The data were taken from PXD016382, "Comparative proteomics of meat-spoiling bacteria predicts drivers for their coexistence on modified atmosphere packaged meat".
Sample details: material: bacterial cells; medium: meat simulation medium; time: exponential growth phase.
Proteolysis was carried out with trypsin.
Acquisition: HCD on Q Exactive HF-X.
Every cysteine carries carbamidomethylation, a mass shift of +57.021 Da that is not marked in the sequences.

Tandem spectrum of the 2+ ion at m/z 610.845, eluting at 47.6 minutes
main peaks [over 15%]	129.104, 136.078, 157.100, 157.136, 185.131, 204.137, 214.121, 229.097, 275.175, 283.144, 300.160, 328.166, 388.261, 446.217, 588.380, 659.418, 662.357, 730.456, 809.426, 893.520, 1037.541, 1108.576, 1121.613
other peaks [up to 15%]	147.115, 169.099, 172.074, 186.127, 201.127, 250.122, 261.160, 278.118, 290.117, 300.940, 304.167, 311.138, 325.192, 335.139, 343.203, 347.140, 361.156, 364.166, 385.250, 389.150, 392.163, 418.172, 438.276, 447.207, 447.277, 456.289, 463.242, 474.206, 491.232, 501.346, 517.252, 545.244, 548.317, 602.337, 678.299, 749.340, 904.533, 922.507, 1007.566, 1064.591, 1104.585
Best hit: VGGNYAASLLAGK
Assignment confidence: near certain
Monoisotopic mass: 1219.6561 Da
Matched intensity: 68%
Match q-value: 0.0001
Protein's organism: Brochothrix thermosphacta
Precursor neutral mass: 1219.675 Da
Order taken from the database: none
Marked peaks: 730.456 (y8) | 659.418 (y7) | 275.175 (y3) | 893.520 (y9) | 1121.613 (y12) | 204.137 (y2) | 136.078 (immonium Y) | 588.380 (y6) | 157.100 (b2) | 157.136 (LA-CO internal) | 388.261 (y4) | 129.104 (a2) | 328.166 (b4) | 185.131 (LA internal) | 229.097 (GGN internal) | 214.121 (b3) | 474.206 (b5-NH3) | 1064.591 (y11) | 392.163 (GGNY internal) | 147.115 (y1) | 501.346 (y5) | 1104.585 (y12-NH3) | 385.250 (ASLL internal) | 491.232 (b5) | 250.122 (NY-CO internal) | 1007.566 (y10) | 201.127 (SL internal) | 172.074 (GN internal) | 311.138 (b4-NH3) | 545.244 (b6-NH3) | 343.203 (AASL internal) | 335.139 (GNY internal) | 278.118 (NY internal) | 186.127 (a3)